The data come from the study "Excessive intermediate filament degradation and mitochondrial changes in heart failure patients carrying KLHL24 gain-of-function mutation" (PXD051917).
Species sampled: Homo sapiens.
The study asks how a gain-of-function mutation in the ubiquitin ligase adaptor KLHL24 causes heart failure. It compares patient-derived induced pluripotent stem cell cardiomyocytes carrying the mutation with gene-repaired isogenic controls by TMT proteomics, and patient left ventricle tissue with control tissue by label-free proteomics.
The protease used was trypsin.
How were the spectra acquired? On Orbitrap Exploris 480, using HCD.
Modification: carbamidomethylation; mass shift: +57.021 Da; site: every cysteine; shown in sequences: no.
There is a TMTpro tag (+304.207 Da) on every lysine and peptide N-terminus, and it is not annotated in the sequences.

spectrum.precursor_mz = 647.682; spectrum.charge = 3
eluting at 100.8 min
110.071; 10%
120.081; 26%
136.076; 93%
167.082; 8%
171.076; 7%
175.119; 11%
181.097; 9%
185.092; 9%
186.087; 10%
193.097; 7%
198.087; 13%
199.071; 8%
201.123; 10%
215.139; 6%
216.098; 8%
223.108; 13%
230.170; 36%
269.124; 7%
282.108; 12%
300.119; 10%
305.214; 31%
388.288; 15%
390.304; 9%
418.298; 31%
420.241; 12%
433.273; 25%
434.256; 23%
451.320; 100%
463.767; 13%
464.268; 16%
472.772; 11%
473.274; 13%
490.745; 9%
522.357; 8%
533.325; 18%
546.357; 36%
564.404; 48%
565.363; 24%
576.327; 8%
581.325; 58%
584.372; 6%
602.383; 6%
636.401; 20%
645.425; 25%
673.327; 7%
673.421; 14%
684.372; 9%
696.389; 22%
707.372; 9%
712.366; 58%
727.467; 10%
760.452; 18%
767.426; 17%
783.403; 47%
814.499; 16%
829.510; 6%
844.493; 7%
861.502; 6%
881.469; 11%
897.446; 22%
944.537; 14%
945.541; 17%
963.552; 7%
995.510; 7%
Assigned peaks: 451.320 y1, 136.076 imm. Y, 581.325 b2, 712.366 b3, 564.404 y2, 783.403 b4, 305.214 whole tag, 120.081 imm. F, 434.256 b1, 897.446 b5, 814.499 y4, 198.087 int. NT-18, 727.467 y3, 186.087 int. AN, 684.372 a3, 216.098 int. NT
Putative IDs:
1. EFMANTESYLK (prob. 99%)
Chemical formula: C75[13C]14H139N15[15N]4O26S | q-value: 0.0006 | Species: Homo sapiens | Observed mass: 1940.024 Da | Stretches of unproven order: T6-E7